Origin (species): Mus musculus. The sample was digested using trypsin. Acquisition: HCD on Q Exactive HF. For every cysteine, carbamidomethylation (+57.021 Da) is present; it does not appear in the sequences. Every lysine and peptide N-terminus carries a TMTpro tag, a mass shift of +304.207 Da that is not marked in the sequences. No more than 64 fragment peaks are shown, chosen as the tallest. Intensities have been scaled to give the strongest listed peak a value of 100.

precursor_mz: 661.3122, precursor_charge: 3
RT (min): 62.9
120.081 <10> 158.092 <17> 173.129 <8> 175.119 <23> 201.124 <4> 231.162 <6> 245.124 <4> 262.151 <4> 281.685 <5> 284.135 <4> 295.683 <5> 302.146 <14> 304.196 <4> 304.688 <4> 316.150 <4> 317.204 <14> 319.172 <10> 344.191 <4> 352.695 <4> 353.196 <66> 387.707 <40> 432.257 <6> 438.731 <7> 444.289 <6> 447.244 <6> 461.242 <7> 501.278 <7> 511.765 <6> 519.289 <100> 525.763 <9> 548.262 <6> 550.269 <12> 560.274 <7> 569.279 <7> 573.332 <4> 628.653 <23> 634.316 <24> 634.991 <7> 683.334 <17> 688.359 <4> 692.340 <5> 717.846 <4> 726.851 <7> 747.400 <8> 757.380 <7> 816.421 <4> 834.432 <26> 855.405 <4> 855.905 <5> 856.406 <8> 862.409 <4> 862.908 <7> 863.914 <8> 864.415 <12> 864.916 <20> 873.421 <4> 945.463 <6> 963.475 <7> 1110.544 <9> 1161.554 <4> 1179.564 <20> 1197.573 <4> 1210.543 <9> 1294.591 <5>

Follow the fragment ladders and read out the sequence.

The precursor at m/z 661.3122 with charge 3+ has a neutral mass of 1980.915 Da.

y series, read from the C-terminus, starting from water plus a proton (19.018):
y1 175.119: +156.101 = R
y2 262.151: +87.032 = S
y3 319.172: +57.021 = G
y4 432.257: +113.085 = L/I
y5 519.289: +87.032 = S
y6 634.316: +115.027 = D
y7 747.400: +113.084 = L/I
y8 834.432: +87.032 = S
y9 963.475: +129.043 = E
y10 1110.544: +147.069 = F
From the final y ion to the whole peptide (MH+): 871.38 = an unassigned stretch

So far the sequence reads {871.38}FESLDSLGSR, with masses in place of the unread parts. I and L are not distinguished.

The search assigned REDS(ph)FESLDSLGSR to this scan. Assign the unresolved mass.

871.38: (tmtpro)-REDS(ph), 871.376 by calculation
The whole peptide comes to 1980.911 Da, against 1980.915 measured.

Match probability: 99%
Fragment assignments: Imm-F (120.081); y1-NH3 (158.092); int(SL-CO) (173.129); y1 (175.119); int(SL) (201.124); b1^2 (231.162); y2-NH3 (245.124); y2 (262.151); b2^2 (295.683); y3-NH3 (302.146); int(SLD) (316.150); y3 (319.172); b3-H2O^2 (344.191); b3^2 (353.196); b4-H3PO4^2 (387.707); y4 (432.257); b5-H3PO4^2 (461.242); y5-H2O (501.278); y5 (519.289); b6-H3PO4^2 (525.763); b7-H3PO4^2 (569.279); b2-NH3 (573.332); p-H3PO4^3 (628.653); y6 (634.316); b9-H3PO4^2 (683.334); b3-NH3 (688.359); b10-H3PO4^2 (726.851); y7 (747.400); y8-H2O (816.421); y8 (834.432); y9-H2O (945.463); y9 (963.475); y10 (1110.544); y11-H3PO4 (1179.564); y12-H3PO4 (1294.591)